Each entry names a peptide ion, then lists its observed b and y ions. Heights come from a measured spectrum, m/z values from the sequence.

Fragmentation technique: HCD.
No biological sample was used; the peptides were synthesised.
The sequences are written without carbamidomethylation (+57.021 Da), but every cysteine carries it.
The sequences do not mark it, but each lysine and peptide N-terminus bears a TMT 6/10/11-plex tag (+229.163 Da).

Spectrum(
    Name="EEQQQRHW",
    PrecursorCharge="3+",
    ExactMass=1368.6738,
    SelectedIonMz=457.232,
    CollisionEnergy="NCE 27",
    m_z=[205.097,342.156,359.213,441.720,488.255,498.257,514.770,583.299,616.314,626.316,744.373,754.374,1028.532],
    intensity=[220,70,90,40,310,100,490,999,200,290,70,130,50],
    annotation=["y1","y2","b1","y6++","b2","y3","b6++","b7++","b3","y4","b4","y5","b6"]
)

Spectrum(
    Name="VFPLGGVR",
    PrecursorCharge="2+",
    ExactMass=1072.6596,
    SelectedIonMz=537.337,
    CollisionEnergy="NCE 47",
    m_z=[175.119,274.187,299.687,329.239,331.209,388.230,476.307,501.314,573.360,598.367,686.444,743.465,745.436,800.487],
    intensity=[789,50,20,859,70,150,999,70,50,270,60,90,160,100],
    annotation=["y1","y2","y6++","b1","y3","y4","b2","y5","b3","y6","b4","b5","y7","b6"]
)

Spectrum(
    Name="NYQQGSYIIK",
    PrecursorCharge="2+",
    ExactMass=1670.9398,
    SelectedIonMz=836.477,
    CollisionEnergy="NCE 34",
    m_z=[344.213,376.276,489.360,507.276,602.444,635.335,763.394,765.507,820.415,852.539,907.447,909.561,1037.619,1070.510,1165.678,1183.594,1296.679,1328.741],
    intensity=[549,999,559,400,270,460,320,170,130,110,220,410,230,290,150,340,250,130],
    annotation=["b1","y1","y2","b2","y3","b3","b4","y4","b5","y5","b6","y6","y7","b7","y8","b8","b9","y9"]
)

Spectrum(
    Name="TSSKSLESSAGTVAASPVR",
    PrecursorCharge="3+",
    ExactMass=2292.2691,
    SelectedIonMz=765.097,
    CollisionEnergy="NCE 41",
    m_z=[175.119,331.218,371.240,418.250,431.774,458.272,475.290,505.282,529.309,531.832,596.353,600.346,639.869,683.385,699.415,718.904,747.414,797.938,800.462,847.472,857.484,882.991,928.521,1015.553,1060.086,1102.585,1231.628],
    intensity=[999,370,290,210,177,193,403,129,242,387,500,370,210,354,193,145,435,354,97,193,354,113,177,242,113,370,113],
    annotation=["y1","b1","y3","b2","b4++","y4","b5++","b3","y5","b6++","b7++","y6","b8++","b9++","y7","b10++","b11++","b12++","y8","b13++","y9","b14++","y10","y11","b18++","y12","y13"]
)

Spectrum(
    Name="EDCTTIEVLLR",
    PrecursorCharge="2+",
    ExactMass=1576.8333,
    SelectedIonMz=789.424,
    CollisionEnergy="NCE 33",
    m_z=[175.119,288.203,359.213,401.287,474.240,500.355,634.270,735.318,742.482,836.366,843.530,944.578,949.450,1078.492,1104.608,1177.561,1219.635,1290.645,1403.729],
    intensity=[999,61,394,91,878,515,151,151,91,333,121,91,212,605,545,303,182,242,121],
    annotation=["y1","y2","b1","y3","b2","y4","b3","b4","y6","b5","y7","y8","b6","b7","y9","b8","y10","b9","b10"]
)

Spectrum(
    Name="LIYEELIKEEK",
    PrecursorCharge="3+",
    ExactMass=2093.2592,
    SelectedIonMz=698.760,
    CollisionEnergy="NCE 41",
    m_z=[343.254,376.276,456.338,496.313,505.318,552.855,609.397,619.402,634.361,673.918,730.960,738.440,748.444,795.481,819.971,860.003,876.513,877.487,990.571,991.619,1103.655,1104.703,1217.787,1346.830,1475.872],
    intensity=[999,420,509,120,250,90,120,210,350,110,70,100,300,60,200,30,190,559,360,300,140,160,40,40,50],
    annotation=["b1","y1","b2","y4++","y2","y5++","y6++","b3","y3","y7++","b8++","y8++","b4","b9++","y9++","b10++","y10++","b5","b6","y4","b7","y5","y6","y7","y8"]
)

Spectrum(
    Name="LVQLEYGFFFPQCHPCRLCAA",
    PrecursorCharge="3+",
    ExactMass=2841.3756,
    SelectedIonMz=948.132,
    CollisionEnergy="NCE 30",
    m_z=[343.254,442.323,492.729,570.381,572.744,683.465,685.300,758.834,812.508,832.368,847.391,975.571,984.450,998.503,1032.593,1144.481,1179.661,1272.539,1326.729,1369.592,1473.798,1516.661],
    intensity=[160,160,80,200,80,200,799,240,559,80,999,240,240,80,759,200,599,80,440,879,320,120],
    annotation=["b1","b2","y8++","b3","y9++","b4","y11++","y12++","b5","y13++","y7","b6","y8","b14++","b7","y9","b8","y10","b9","y11","b10","y12"]
)

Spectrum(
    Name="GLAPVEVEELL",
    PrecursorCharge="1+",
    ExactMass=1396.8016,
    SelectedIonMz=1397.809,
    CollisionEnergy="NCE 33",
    m_z=[287.192,400.276,471.313,568.366,667.434,796.477,895.545,927.503,1024.588,1153.630,1266.714],
    intensity=[110,460,999,90,260,559,250,40,250,360,170],
    annotation=["b1","b2","b3","b4","b5","b6","b7","y8","b8","b9","b10"]
)

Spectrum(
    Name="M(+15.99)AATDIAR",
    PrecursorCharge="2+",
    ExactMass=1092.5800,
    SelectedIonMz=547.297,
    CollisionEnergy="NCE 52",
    m_z=[175.119,246.156,359.240,377.206,448.243,474.267,519.280,575.315,646.352,717.389,735.354],
    intensity=[999,130,679,40,40,130,10,20,60,120,20],
    annotation=["y1","y2","y3","b1","b2","y4","b3","y5","y6","y7","b5"]
)

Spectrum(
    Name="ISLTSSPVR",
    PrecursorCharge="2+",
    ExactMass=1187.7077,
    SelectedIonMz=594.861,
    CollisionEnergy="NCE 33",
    m_z=[175.119,343.254,371.240,430.286,458.272,543.370,545.304,644.418,646.352,731.450,759.436,818.482,846.468,1014.603],
    intensity=[999,619,100,230,90,200,110,190,160,180,150,559,809,310],
    annotation=["y1","b1","y3","b2","y4","b3","y5","b4","y6","b5","y7","b6","y8","b8"]
)

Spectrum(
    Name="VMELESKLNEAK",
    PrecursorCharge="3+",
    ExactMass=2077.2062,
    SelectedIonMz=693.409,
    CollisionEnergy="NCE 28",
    m_z=[329.239,376.276,447.313,460.279,576.355,580.874,589.322,624.390,638.373,688.911,690.398,694.915,702.406,745.453,751.936,803.482,809.974,816.458,831.448,875.495],
    intensity=[777,355,533,178,178,133,266,999,511,200,222,311,67,355,222,155,155,289,200,488],
    annotation=["b1","y1","y2","b2","y3","y6++","b3","y7++","b7++","y8++","y4","b8++","b4","y9++","b9++","y5","y10++","b10++","b5","y11++"]
)

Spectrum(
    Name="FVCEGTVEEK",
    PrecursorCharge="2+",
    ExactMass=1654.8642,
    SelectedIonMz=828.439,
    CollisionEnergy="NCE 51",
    m_z=[376.276,377.239,476.307,505.318,634.361,636.338,733.429,765.380,822.402,923.449],
    intensity=[140,999,260,70,30,100,10,60,70,20],
    annotation=["y1","b1","b2","y2","y3","b3","y4","b4","b5","b6"]
)

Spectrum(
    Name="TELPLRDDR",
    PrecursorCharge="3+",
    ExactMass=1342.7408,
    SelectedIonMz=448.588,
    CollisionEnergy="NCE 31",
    m_z=[175.119,290.146,331.218,386.209,405.173,442.751,460.260,470.295,507.272,527.808,573.345,585.322,771.411,783.481],
    intensity=[999,280,40,50,70,340,519,150,40,669,360,839,20,20],
    annotation=["y1","y2","b1","y6++","y3","y7++","b2","b6++","y8++","b7++","b3","b8++","y6","b5"]
)

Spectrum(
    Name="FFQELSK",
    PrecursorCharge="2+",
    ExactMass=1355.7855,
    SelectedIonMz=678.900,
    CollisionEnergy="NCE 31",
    m_z=[376.276,377.239,463.308,524.307,576.392,652.366,705.434,781.408,833.493,894.492,980.561,981.524],
    intensity=[549,849,400,659,599,340,490,549,699,390,999,350],
    annotation=["y1","b1","y2","b2","y3","b3","y4","b4","y5","b5","y6","b6"]
)